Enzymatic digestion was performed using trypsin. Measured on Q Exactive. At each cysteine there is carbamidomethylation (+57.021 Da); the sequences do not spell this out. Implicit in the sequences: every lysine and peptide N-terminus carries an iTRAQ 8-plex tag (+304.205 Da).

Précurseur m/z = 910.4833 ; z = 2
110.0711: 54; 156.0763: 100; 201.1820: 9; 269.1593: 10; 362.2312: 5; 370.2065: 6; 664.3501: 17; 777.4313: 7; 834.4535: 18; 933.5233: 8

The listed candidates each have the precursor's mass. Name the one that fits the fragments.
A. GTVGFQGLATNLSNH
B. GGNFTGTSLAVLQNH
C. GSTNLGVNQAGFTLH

C. The b and y ions that match come to 2 for A, 2 for B and 8 for C.

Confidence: confident
Identified fragments: 110.07: imm(H), 156.08: y1, 269.16: y2, 362.23: b1, 370.21: y3, 664.35: b4, 777.43: b5, 834.45: b6, 933.52: b7